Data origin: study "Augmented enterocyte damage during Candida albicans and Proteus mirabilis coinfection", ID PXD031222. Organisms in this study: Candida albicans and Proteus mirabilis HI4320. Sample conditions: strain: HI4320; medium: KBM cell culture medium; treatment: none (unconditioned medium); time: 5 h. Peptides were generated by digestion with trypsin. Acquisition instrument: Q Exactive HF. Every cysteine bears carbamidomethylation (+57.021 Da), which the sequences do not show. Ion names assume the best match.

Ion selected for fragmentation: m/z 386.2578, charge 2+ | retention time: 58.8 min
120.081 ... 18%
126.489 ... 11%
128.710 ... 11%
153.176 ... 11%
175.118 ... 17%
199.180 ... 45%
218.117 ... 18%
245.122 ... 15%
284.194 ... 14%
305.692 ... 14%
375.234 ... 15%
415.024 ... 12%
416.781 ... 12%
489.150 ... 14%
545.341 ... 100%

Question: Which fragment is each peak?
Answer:
175.118	y1
375.234	y3
545.341	y5
284.194	b3
245.122	y2-NH3
199.180	a2

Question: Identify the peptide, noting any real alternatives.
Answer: LIGILSR 95%